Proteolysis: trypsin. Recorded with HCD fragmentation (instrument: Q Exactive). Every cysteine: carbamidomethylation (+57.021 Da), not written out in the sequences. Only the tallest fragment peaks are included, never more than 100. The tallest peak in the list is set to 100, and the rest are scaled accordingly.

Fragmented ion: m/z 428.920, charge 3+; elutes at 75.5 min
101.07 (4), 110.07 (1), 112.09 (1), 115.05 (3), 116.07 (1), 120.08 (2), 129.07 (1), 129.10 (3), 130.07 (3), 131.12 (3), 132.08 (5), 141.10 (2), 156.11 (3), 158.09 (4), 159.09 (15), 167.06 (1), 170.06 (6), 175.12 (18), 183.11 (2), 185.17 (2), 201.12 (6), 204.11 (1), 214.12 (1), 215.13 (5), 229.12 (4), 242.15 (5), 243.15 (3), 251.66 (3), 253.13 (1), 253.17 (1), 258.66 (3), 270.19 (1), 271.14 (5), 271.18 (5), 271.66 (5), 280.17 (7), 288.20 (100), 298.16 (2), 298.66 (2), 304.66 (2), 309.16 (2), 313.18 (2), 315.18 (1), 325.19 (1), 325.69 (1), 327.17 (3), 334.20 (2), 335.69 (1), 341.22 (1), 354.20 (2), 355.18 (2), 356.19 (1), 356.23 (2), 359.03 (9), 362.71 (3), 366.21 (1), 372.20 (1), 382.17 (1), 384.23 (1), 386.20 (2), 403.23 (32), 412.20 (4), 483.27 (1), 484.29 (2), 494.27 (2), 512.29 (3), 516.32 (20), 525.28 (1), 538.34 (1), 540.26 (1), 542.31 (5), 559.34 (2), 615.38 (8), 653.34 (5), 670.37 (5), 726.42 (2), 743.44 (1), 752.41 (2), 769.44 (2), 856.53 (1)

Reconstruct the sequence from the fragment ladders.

At charge 3+, a precursor m/z of 428.920 gives a neutral mass of 1283.738 Da.

Series: y; read from: C-terminus; start: water plus a proton (19.018):
y1 175.12: +156.10 = R
y2 288.20: +113.08 = L/I
y3 403.23: +115.03 = D
y4 516.32: +113.09 = L/I
y5 615.38: +99.06 = V
y6 743.44: +128.06 = Q
y7 856.53: +113.09 = L/I
Step from the final y ion to the whole peptide (MH+): 428.22 = a stretch that the mass alone does not identify

The b series goes from the N-terminus, and its starting value is a proton (1.007):
b? 542.31: +541.30 = a stretch that the mass alone does not identify
b? 670.37: +128.06 = Q
b? 769.44: +99.07 = V

Together the steps give [428.22]LQVLDLR, with each open stretch written as its mass. L = Leu or Ile.

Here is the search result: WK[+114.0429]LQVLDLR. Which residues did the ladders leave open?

The gap of 428.22 is WK[+114.0429], calculated 428.217.
Total: 1283.735 Da calculated, 1283.738 Da from the precursor.

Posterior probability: 99%
What each peak is:
mz,ion
175.12,y1
288.20,y2
403.23,y3
516.32,y4
258.66,y4++
615.38,y5
743.44,y6
856.53,y7
542.31,b3
271.66,b3++
670.37,b4
335.69,b4++
769.44,b5
158.09,y1-NH3
270.19,y2-H2O
271.18,y2-NH3
386.20,y3-NH3
726.42,y6-NH3
412.20,b2-NH3
525.28,b3-NH3
653.34,b4-NH3
327.17,b4-NH3++
752.41,b5-NH3
201.12,int(LD-CO)
229.12,int(LD)
242.15,int(LQ)
341.22,int(LQV)
356.23,int(K[+114.0429]L)
484.29,int(K[+114.0429]LQ)
101.07,immonium Q
112.09,immonium R-NH3
159.09,immonium W